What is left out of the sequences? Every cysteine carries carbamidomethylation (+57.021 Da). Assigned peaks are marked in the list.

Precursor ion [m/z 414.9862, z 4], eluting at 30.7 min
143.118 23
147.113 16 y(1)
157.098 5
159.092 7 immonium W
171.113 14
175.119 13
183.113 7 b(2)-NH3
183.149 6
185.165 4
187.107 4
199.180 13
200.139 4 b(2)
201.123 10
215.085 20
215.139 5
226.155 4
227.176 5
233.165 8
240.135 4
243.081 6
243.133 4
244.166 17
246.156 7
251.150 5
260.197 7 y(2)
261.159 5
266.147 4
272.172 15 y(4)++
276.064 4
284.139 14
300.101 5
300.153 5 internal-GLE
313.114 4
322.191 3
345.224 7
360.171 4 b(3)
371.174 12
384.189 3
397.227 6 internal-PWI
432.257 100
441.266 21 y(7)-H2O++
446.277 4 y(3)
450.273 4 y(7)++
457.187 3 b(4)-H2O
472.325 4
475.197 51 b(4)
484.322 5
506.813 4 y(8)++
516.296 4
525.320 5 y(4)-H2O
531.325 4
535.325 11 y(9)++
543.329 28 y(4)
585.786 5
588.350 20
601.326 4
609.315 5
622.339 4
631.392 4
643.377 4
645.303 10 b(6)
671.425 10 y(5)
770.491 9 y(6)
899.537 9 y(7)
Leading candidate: KACDLGLEVKPWIK
Match confidence: 0.99
Mass error: +5.3 ppm; Intensity explained: 37%; Bond coverage: 12 of 13; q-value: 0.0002; Neutral mass: 1655.916 Da

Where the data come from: organism=Arabidopsis thaliana. Recorded for this sample: strain: Columbia-0; material: germinating seeds; genotype: wild type; extract: total protein, chloroform/methanol precipitation, tryptic digest. Proteins were cut into peptides with trypsin. Spectra were recorded on Q Exactive HF using HCD fragmentation.